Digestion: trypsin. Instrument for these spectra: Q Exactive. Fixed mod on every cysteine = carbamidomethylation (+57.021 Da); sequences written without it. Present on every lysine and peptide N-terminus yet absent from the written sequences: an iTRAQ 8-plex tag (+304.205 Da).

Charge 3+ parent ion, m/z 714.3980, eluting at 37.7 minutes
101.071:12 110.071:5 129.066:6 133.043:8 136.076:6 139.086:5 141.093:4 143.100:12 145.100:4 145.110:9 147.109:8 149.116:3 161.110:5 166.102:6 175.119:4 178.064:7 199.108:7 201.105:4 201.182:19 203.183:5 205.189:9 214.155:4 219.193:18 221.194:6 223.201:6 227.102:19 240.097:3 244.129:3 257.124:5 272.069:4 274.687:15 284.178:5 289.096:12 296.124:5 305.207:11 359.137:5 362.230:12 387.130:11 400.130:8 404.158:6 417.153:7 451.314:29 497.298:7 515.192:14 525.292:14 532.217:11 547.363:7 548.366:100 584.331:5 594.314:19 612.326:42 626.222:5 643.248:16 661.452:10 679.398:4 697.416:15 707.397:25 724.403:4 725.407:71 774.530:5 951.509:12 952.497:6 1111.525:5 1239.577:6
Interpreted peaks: y1 (451.314); y2 (548.366); y2^2+ (274.687); y3 (661.452); y4 (774.530); b1 (362.230); b2 (525.292); b3 (612.326); b4 (725.407); b6 (951.509); b7 (1111.525); b8 (1239.577); b3-18 (594.314); b4-18 (707.397); a2 (497.298); a3 (584.331); a4 (697.416); int(PE-28) (199.108); int(PE) (227.102); int(QQ) (257.124); int(CQ) (289.096); int(PEC) (387.130); int(CQQ) (417.153); int(PECQQ) (643.248); imm. Q (101.071); imm. C(cam) (133.043); imm. Y (136.076); intact tag (305.207)
Peptide call: GYSIPECQQLLPK
Confidence: 99%
Chemical formula: C82[13C]14H157N23[15N]2O27S; Calculated mass: 2140.1812 Da; Cleavages seen: 11 of 12; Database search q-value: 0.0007; Protein's organism: Ctenopharyngodon idella